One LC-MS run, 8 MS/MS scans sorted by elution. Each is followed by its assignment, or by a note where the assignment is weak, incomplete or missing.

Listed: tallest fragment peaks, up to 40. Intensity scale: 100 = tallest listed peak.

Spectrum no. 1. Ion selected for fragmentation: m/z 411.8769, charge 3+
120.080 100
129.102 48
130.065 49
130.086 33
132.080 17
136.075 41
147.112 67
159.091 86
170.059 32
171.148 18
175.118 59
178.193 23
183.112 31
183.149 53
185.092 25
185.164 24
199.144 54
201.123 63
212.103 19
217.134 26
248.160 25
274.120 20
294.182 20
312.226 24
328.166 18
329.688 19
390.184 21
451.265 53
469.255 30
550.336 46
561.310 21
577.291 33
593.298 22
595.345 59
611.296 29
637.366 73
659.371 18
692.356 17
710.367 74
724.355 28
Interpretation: unknown

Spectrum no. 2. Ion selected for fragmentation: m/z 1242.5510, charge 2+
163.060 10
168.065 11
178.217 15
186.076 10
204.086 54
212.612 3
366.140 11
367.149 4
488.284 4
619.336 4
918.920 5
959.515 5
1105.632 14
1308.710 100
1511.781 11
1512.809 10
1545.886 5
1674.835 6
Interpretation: no confident match

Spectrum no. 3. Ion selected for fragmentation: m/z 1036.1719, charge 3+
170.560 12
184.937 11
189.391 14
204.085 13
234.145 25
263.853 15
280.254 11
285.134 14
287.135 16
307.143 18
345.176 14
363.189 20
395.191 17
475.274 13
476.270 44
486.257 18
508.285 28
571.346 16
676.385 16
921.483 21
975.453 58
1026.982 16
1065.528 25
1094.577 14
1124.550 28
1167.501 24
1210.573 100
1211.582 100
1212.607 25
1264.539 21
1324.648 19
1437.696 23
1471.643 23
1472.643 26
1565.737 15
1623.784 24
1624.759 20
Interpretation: no peptide assigned

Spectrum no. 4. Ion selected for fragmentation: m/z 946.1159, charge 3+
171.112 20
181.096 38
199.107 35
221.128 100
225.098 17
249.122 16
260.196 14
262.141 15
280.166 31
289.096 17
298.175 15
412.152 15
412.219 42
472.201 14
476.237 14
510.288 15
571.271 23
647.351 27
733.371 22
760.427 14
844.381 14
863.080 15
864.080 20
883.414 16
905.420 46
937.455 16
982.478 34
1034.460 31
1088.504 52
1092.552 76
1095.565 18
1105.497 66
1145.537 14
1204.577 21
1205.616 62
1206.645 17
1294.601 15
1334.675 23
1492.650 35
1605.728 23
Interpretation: not identified
A peptide near this m/z would explain some peaks: TFPTVNPSTGEVIC[Carbamidomethyl]QVAEGDKEDVDK, 3+, precursor 945.78. Ions: b2 249.122, y2 262.141, y4 476.237, y6 733.371, y8 905.420, y9 1034.460, y10 1105.497, y11 1204.577, y13 1492.650

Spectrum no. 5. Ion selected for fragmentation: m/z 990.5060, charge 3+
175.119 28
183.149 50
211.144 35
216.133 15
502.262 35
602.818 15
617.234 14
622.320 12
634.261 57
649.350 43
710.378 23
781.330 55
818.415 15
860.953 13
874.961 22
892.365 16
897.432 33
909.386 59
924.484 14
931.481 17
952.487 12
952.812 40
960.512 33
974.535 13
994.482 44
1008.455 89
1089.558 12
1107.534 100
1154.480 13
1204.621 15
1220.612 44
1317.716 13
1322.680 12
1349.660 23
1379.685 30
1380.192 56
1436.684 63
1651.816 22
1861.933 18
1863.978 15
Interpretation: no peptide assigned
A peptide near this m/z would explain some peaks: IPPLQADKEDPISKSEIVVQFPC[Carbamidomethyl]SDR, 3+, precursor 990.17. Ions: y1 175.119, b2 211.144, y5 634.261, y6 781.330, y7 909.386, y8 1008.455, b11 1204.621, y10 1220.612, y11 1349.660, y12 1436.684, y14 1651.816

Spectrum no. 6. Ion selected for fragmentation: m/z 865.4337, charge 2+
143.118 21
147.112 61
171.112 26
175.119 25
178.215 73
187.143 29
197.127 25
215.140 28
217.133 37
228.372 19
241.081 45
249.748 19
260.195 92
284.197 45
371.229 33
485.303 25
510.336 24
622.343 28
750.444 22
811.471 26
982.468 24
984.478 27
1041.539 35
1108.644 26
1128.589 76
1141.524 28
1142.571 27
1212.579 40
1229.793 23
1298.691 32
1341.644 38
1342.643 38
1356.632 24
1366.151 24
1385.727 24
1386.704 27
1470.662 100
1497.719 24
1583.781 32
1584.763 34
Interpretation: unidentified

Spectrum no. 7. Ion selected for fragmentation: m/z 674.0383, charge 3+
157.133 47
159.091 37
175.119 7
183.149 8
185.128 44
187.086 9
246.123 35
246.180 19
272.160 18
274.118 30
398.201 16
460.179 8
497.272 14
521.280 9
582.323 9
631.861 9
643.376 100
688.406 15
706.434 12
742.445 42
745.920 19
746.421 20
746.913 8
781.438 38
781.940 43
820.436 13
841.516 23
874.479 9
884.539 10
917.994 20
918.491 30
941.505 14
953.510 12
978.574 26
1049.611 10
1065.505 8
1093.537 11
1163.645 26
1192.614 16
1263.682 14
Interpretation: unassigned
A peptide near this m/z would explain some peaks: IASWADLVNAHVVPGSGVVK, 3+, precursor 673.70. Ions: b2 185.128, y2 246.180, b3 272.160, y7 643.376, y8 742.445, y9 841.516, y10 978.574, y11 1049.611

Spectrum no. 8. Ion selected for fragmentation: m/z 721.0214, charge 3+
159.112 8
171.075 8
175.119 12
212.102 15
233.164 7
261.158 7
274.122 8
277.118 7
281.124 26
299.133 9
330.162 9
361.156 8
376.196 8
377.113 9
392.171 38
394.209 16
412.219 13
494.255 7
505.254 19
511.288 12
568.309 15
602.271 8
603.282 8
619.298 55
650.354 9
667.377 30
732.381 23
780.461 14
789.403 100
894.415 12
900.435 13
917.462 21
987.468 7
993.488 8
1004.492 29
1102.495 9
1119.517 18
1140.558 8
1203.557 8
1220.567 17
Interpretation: no peptide assigned
A peptide near this m/z would explain some peaks: NPSIVGVLC[Carbamidomethyl]TDSQGLNLGC[Carbamidomethyl]R, 3+, precursor 720.69. Ions: y1 175.119, b2 212.102, b3 299.133, y3 392.171, b4 412.219, y4 505.254, b5 511.288, b6 568.309, y5 619.298, b7 667.377, y6 732.381, b8 780.461, y7 789.403, y8 917.462, y9 1004.492, y10 1119.517, y11 1220.567

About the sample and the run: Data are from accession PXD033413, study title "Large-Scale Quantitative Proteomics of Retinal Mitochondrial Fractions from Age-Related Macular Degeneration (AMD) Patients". Taxonomy: Homo sapiens. The sample: material: retinal pigment epithelium, organelle-enriched fraction; clinical group: early AMD (Minnesota Grading System stage 2). Enzyme: trypsin. Note that the instrument was Orbitrap Fusion Lumos.